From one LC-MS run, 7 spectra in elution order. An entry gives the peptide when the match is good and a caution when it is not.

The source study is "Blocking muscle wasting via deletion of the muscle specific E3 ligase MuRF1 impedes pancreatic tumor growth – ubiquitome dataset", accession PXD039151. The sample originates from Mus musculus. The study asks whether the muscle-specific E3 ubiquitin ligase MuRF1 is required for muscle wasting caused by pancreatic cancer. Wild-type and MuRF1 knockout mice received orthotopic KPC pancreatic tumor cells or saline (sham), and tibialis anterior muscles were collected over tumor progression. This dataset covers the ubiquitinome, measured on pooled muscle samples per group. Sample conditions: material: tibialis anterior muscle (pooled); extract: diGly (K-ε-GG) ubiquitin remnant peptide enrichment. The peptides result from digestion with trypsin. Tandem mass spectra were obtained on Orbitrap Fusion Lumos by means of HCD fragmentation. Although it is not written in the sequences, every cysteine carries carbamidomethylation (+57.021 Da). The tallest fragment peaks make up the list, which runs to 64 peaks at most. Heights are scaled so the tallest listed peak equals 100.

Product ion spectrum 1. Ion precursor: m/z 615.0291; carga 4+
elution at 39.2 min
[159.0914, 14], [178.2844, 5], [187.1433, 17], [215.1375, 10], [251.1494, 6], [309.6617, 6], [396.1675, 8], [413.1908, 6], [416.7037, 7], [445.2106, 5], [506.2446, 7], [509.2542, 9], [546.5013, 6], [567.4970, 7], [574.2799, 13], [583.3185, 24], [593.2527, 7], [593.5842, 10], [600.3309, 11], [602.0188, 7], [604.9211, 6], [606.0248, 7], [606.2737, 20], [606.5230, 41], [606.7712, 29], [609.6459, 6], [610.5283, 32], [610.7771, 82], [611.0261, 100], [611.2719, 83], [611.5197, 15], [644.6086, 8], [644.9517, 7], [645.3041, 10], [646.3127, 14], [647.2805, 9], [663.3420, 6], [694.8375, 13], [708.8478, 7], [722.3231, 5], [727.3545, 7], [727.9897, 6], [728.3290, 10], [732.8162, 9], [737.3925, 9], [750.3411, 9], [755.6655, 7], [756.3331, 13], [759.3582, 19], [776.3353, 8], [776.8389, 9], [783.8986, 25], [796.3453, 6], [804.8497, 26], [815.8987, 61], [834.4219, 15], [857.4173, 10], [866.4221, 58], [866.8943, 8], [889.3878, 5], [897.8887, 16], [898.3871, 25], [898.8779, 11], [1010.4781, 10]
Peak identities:
y6: 600.3309
y7: 737.3925
y8: 866.4221
y10: 1010.4781
y11²⁺: 574.2799
y14²⁺: 732.8162
y15²⁺: 776.3353
y16²⁺: 804.8497
y17²⁺: 897.8887
y18³⁺: 644.6086
y20³⁺: 727.9897
b3: 413.1908
b5: 663.3420
b14²⁺: 796.3453
y6-NH3: 583.3185
y17-NH3²⁺: 889.3878
b3-NH3: 396.1675
b4-NH3: 509.2542
b5-NH3: 646.3127
b6-NH3²⁺: 416.7037
b7-NH3²⁺: 445.2106
b11-NH3²⁺: 647.2805
precursor-H2O⁴⁺: 610.5283
precursor-NH3⁴⁺: 610.7771
imm. W: 159.0914
precursor-NH3⁴⁺ 13C: 611.0261
precursor-NH3⁴⁺ 13C2: 611.2719
precursor-NH3⁴⁺ 13C3: 611.5197
y20³⁺ 13C: 728.3290
y15²⁺ 13C: 776.8389
y17²⁺ 13C: 898.3871
Ranking:
  QFHLHWGSSDDHGSEHTVD(-h2o)GVK: 0.45
  QFHLHWGSSDDHGSEHT(-h2o)VDGVK: 0.35
Positional isomers that this scan does not fully resolve.

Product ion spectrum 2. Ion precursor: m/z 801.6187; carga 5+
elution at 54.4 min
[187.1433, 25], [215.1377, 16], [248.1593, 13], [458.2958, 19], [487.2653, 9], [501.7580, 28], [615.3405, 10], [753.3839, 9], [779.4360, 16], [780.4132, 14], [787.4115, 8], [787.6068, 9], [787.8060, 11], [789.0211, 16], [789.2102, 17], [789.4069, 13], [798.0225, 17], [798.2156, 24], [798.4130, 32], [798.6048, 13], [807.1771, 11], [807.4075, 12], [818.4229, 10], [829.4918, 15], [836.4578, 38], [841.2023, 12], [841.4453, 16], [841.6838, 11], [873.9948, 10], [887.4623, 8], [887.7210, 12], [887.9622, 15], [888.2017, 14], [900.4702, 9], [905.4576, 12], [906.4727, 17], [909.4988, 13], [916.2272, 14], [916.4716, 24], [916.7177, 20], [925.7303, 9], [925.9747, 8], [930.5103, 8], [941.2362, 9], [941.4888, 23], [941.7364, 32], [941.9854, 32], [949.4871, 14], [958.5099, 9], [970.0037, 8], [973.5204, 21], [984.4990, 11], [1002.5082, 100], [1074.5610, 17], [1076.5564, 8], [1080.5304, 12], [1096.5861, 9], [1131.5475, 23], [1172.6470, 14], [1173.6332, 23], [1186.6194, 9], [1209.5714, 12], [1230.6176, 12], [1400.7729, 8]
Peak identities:
y2: 248.1593
y4: 458.2958
y7: 779.4360
y8: 836.4578
y9: 973.5204
y9²⁺: 487.2653
y10: 1074.5610
y11: 1173.6332
y16²⁺: 873.9948
Ranking:
  AGLTNWHAGHIEVGHGM(ox)ICKAYAILLVTHGPSHPITK with an M+1 precursor: 0.45
  AGLTNW(ox)HAGHIEVGHGMICKAYAILLVTHGPSHPITK with an M+1 precursor: 0.05
Positional isomers that this scan does not fully resolve.

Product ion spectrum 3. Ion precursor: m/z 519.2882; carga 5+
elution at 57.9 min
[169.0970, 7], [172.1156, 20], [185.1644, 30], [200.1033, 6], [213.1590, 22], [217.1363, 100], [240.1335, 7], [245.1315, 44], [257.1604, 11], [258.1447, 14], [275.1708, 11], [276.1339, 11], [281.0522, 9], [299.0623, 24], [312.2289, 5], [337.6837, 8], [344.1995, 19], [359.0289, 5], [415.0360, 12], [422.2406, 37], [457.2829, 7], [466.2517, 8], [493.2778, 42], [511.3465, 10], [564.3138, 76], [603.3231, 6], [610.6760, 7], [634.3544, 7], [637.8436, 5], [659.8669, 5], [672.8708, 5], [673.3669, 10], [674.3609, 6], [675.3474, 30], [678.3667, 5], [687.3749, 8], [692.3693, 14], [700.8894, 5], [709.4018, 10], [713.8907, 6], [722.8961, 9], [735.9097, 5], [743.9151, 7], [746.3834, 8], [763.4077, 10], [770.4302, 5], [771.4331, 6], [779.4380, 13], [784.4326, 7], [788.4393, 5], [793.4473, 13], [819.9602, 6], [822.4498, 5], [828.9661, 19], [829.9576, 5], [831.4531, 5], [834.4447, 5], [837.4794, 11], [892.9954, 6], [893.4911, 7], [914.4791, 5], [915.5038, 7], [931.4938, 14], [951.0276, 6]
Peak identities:
y2: 275.1708
y3: 422.2406
y4: 493.2778
y5: 564.3138
y6: 692.3693
y7: 763.4077
y8: 834.4447
y9: 931.4938
y9²⁺: 466.2517
b2: 245.1315
b3: 344.1995
b4: 457.2829
b15²⁺: 831.4531
b17²⁺: 915.5038
b17³⁺: 610.6760
b18²⁺: 951.0276
b18³⁺: 634.3544
y2-H2O: 257.1604
y2-NH3: 258.1447
y6-NH3: 675.3474
y7-NH3: 746.3834
y9-NH3: 914.4791
b15-H2O²⁺: 822.4498
a2: 217.1363
internal PA: 169.0970
internal IV-CO: 185.1644
internal AQ: 200.1033
internal IV: 213.1590
internal PAA: 240.1335
internal FQ: 276.1339
internal VIV: 312.2289
Ranking:
  MIVIVLGHHLGKDFTPAAQAAFQK: 0.90

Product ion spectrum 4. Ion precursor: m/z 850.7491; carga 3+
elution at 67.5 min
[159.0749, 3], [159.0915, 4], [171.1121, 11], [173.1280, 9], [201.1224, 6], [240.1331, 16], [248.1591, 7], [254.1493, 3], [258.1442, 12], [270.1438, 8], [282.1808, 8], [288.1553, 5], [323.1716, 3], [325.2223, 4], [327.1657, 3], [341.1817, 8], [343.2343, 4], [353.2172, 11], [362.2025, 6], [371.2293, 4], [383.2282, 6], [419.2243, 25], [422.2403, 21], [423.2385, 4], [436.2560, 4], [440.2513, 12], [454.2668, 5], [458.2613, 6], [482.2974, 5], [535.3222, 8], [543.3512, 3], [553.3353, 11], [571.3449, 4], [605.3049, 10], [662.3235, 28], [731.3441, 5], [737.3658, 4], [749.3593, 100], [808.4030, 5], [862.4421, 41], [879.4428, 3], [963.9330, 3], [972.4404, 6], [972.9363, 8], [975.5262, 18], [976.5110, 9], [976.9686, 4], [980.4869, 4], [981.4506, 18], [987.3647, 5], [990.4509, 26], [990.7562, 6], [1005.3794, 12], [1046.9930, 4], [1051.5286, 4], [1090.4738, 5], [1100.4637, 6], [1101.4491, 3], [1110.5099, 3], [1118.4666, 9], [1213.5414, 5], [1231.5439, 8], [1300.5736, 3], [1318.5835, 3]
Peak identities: no assignments
Ranking: none found

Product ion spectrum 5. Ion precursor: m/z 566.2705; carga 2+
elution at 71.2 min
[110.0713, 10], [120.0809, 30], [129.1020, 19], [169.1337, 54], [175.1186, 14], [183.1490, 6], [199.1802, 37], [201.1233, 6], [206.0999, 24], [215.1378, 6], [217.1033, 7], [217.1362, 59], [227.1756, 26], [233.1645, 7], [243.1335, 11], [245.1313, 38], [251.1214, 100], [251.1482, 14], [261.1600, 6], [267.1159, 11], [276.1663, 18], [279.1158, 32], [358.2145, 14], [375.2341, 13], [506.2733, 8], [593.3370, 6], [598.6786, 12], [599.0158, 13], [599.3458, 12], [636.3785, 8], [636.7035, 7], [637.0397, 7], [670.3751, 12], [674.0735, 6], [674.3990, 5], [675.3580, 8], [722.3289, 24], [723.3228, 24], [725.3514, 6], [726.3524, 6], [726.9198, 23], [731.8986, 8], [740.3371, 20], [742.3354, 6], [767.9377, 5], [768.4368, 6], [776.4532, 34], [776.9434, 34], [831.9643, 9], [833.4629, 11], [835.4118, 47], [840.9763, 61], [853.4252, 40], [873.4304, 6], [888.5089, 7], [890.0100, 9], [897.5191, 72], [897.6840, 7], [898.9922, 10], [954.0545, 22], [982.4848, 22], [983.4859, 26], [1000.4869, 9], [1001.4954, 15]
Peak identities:
y1: 175.1186
y2: 276.1663
y3: 375.2341
y5: 740.3371
y6: 853.4252
y7: 1000.4869
b2: 279.1158
y5-H2O: 722.3289
y6-H2O: 835.4118
y7-H2O: 982.4848
a2: 251.1214
imm. F: 120.0809
y7-H2O 13C: 983.4859
Ranking:
  MFLW(diox)M(ox)VTR: 0.90

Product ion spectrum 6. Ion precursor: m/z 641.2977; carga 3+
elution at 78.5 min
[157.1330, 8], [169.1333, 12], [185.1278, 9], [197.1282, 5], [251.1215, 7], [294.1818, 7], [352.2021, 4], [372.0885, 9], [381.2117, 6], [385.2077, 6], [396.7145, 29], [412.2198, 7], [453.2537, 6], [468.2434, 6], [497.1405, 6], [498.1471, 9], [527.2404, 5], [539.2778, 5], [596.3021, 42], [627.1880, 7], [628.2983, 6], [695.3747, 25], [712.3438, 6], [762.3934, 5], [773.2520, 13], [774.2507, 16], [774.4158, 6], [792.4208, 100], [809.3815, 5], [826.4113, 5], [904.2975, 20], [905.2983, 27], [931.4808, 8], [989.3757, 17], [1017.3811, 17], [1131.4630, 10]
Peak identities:
y2: 294.1818
y3: 381.2117
y4: 468.2434
y5: 539.2778
y6: 596.3021
y7: 695.3747
y8: 792.4208
y8²⁺: 396.7145
y9²⁺: 453.2537
b2: 185.1278
b6: 773.2520
b7: 904.2975
b8: 1017.3811
y8-H2O: 774.4158
a2: 157.1330
a8: 989.3757
internal PV-CO: 169.1333
internal PV: 197.1282
internal PVGAS: 412.2198
Ranking:
  LAMQEFMILPVGASSFK and an iron(III) ion in place of three protons (+52.911 Da), position not fixed by the fragments: 0.90

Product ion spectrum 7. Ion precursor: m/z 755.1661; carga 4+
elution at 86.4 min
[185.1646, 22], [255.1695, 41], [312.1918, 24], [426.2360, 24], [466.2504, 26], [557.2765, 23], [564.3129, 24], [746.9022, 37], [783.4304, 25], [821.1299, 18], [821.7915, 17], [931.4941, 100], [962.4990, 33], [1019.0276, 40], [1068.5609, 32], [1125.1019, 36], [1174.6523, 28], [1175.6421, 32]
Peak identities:
y5: 564.3129
y9: 931.4941
y9²⁺: 466.2504
y18²⁺: 962.4990
y19²⁺: 1019.0276
y20²⁺: 1068.5609
y21²⁺: 1125.1019
y22²⁺: 1174.6523
y22³⁺: 783.4304
y23³⁺: 821.1299
b2: 255.1695
b3: 312.1918
b4: 426.2360
b5: 557.2765
Ranking:
  (fo)-LLGNMIVIVLGHHLGKDFTPAAQAAFQK: 0.35